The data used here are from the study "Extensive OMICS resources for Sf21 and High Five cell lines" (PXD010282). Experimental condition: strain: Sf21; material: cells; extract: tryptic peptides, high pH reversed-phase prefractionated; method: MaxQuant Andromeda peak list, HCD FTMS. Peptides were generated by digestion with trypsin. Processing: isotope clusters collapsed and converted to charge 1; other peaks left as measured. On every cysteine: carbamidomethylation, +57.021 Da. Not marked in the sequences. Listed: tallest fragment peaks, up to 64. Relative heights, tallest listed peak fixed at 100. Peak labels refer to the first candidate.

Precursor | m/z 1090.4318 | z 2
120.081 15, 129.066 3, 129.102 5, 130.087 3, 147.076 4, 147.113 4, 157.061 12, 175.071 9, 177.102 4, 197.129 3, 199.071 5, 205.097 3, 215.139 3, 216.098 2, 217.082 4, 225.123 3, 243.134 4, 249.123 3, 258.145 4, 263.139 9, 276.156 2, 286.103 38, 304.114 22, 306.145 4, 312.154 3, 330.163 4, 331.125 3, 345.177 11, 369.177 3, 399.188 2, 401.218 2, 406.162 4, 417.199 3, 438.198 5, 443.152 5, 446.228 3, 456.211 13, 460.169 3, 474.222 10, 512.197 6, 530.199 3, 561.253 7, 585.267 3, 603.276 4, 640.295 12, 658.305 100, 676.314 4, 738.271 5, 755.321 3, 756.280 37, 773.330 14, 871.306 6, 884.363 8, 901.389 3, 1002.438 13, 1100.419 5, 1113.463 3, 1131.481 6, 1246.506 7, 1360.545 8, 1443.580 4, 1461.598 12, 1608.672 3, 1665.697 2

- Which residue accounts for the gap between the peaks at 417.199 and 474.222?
  The spacing comes out at 57.023. That corresponds to glycine (G), residue mass 57.021.

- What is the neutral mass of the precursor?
  In daltons, 2178.849, from (m/z − 1.00728) × 2.

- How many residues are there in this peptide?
  19 residues long.

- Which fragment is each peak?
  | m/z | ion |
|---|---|
| 147.11 | y1 +K |
| 276.16 | y2 +E |
| 443.15 | y3 +S(ph) |
| 756.28 | y6 +PSE |
| 871.31 | y7 +D |
| 1100.42 | y9 +TQ |
| 175.07 | b2 +SS |
| 304.11 | b3 +E |
| 417.20 | b4 +L |
| 474.22 | b5 +G |
| 1608.67 | b15 |
| 129.10 | y1-H2O |
| 130.09 | y1-NH3 |
| 258.15 | y2-H2O |
| 345.18 | y3-H3PO4 |
| 561.25 | y5-H3PO4 |
| 658.31 | y6-H3PO4 |
| 738.27 | y6-H2O |
| 773.33 | y7-H3PO4 |
| 901.39 | y8-H3PO4 |
| 1002.44 | y9-H3PO4 |
| 1131.48 | y10-H3PO4 |
| 1246.51 | y11-H3PO4 |
| 1360.55 | y12-H3PO4 |
| 1461.60 | y13-H3PO4 |
| 1665.70 | y15-H3PO4 |
| 157.06 | b2-H2O |
| 286.10 | b3-H2O |
| 399.19 | b4-H2O |
| 456.21 | b5-H2O |
| 603.28 | b6-H2O |
| 147.08 | a2 |
| 177.10 | int GF-CO |
| 199.07 | int SE-H2O |
| 205.10 | int GF |
| 215.14 | int EL-CO |
| 216.10 | int TN |
| 217.08 | int SE |
| 225.12 | int EL-H2O |
| 243.13 | int EL |
| 249.12 | int FT |
| 306.15 | int GFT |
| 312.15 | int SEL-H2O |
| 330.16 | int SEL |
| 331.13 | int TND |
| 460.17 | int TNDE |
| 120.08 | immonium F |

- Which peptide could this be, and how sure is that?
  SSELGFTNDETQDPSES(ph)EK
Match confidence: good
Other contenders: SSELGFTNDETQDPS(ph)ESEK, speculative
Positional isomers that this scan does not fully resolve.

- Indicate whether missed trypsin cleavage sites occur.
  Missed sites: 0.

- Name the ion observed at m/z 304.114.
  m/z 304.114, ion b3, the first 3 residues (SSE), charge 1+.

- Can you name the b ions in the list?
  b2, b3, b4, b5 and b15.

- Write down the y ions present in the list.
  y1, y2, y3, y6, y7 and y9.